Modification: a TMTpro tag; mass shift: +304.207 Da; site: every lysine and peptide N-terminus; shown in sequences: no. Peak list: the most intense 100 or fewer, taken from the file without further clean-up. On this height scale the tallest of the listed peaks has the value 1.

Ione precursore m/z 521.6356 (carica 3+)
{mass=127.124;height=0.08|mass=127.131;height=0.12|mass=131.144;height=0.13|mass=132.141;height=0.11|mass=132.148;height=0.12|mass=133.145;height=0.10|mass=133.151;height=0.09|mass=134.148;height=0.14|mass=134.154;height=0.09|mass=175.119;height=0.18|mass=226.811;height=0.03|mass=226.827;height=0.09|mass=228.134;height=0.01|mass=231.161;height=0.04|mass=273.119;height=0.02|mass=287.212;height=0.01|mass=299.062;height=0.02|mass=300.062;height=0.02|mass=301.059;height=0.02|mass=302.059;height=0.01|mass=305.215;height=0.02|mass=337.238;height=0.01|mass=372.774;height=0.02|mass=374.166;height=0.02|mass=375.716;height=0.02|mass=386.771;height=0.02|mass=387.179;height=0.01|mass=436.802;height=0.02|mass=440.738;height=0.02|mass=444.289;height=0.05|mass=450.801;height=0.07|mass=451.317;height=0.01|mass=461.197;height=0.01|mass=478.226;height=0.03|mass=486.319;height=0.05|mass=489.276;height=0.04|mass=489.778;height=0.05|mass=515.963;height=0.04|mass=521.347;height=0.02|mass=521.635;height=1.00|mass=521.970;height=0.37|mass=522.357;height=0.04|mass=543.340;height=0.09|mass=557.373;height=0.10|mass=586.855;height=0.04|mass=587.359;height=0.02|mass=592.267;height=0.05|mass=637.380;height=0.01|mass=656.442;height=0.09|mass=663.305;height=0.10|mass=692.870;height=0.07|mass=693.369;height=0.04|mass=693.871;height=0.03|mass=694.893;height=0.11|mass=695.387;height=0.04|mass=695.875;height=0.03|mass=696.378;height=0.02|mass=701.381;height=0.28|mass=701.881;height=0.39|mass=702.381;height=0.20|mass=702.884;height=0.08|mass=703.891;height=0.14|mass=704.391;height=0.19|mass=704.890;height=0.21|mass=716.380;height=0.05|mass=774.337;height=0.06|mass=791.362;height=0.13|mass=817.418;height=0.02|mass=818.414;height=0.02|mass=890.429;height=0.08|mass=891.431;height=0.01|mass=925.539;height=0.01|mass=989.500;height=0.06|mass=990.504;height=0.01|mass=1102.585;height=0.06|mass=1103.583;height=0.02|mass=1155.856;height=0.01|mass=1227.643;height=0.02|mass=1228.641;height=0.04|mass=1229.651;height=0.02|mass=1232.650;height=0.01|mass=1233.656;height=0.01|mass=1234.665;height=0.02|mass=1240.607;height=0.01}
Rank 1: RIVVQANSTDR
Assignment confidence: 99%
Modifications: only the fixed ones; Molecular formula: C59[13C]7H116N20[15N]2O21; Error: -0.7 ppm; Matched intensity: 61%; Backbone bonds with an ion: 10 of 10; Protein match: Cation efflux system protein, AcrB/AcrD/AcrF family protein (Bd2226, Q6ML00); Residues: 782-792; Taxon: Bdellovibrio bacteriovorus; Precursor neutral mass: 1561.885 Da; Order taken from the database: none
Assignments:
  127.124 reporter ion
  127.131 reporter ion
  131.144 reporter ion
  132.141 reporter ion
  132.148 reporter ion
  133.145 reporter ion
  133.151 reporter ion
  134.148 reporter ion
  134.154 reporter ion
  175.119 y1
  228.134 int. VQ
  231.161 b1^2+
  273.119 y2-NH3
  305.215 intact tag
  337.238 b3^2+
  374.166 y3-NH3
  386.771 b4^2+
  387.179 y7-H2O^2+
  450.801 b5^2+
  461.197 y4-NH3
  478.226 y4
  486.319 b6^2+
  515.963 precursor-NH3^3+
  521.635 precursor^3+
  521.970 precursor^3+ iso1
  543.340 b7^2+
  557.373 b2-NH3
  586.855 b8^2+
  587.359 b8^2+ iso1
  592.267 y5
  637.380 b9^2+
  656.442 b3-NH3
  663.305 y6
  694.893 b10^2+
  774.337 y7-NH3
  791.362 y7
  890.429 y8
  891.431 y8 iso1
  989.500 y9
  990.504 y9 iso1
  1102.585 y10
  1103.583 y10 iso1

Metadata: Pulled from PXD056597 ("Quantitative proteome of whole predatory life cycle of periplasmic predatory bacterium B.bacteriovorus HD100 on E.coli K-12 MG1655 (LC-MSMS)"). Sample from Bdellovibrio bacteriovorus HD100. Recorded for this sample: strain: HD100 and K-12 MG1655; material: cell pellet; genotype: wild type; medium: Ca/HEPES buffer. Proteolysis was carried out with trypsin. Tandem mass spectra were obtained on Orbitrap Fusion Lumos.